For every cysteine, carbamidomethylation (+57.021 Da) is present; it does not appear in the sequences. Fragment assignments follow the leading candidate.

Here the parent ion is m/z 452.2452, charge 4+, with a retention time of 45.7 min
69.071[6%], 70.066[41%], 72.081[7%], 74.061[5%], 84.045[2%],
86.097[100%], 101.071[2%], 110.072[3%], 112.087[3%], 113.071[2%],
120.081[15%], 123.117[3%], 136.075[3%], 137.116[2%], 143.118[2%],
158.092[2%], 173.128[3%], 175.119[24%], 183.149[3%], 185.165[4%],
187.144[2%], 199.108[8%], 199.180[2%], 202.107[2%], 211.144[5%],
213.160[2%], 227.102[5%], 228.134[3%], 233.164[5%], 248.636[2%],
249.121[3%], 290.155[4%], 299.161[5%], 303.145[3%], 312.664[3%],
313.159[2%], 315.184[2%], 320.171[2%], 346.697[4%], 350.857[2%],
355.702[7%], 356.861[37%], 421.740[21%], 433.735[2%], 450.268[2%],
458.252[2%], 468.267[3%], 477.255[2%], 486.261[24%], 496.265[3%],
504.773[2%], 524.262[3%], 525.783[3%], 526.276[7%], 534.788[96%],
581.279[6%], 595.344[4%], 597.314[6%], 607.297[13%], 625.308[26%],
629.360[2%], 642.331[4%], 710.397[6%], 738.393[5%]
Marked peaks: 175.119 is y1; 468.267 is y4; 421.740 is y7++; 486.261 is y8++; 534.788 is y9++; 356.861 is y9+++; 496.265 is y13+++; 320.171 is b2; 524.262 is b4; 625.308 is b5; 313.159 is b5++; 738.393 is b6; 158.092 is y1-NH3; 525.783 is y9-H2O++; 526.276 is y9-NH3++; 303.145 is b2-NH3; 607.297 is b5-H2O; 597.314 is a5; 710.397 is a6; 183.149 is IP-CO internal; 199.108 is PE-CO internal; 211.144 is IP internal; 227.102 is PE internal; 249.121 is FT internal; 70.066 is imm. P; 72.081 is imm. V; 74.061 is imm. T; 84.045 is imm. E-H2O; 86.097 is imm. L/I; 110.072 is imm. H; 112.087 is imm. R-NH3; 120.081 is imm. F; 136.075 is imm. Y
Leading candidate: YRGFTIPEAFRGVHR 99%
Monoisotopic mass: 1804.9485 Da
Share of listed intensity explained: 84%
Source protein: Chloride intracellular channel protein 1 (CLIC1, O00299)
Position in protein: 194-208
Measured neutral mass: 1804.952 Da
Residues whose order the peaks leave open: Y1-R2, G3-F4, A9-R11, G12-H14

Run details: Sample source (organism): Homo sapiens. Sample conditions: strain: U2OS; material: cells; method: SILAC labelling, Q Exactive. The peptides result from digestion with trypsin. Fragmentation was done with HCD.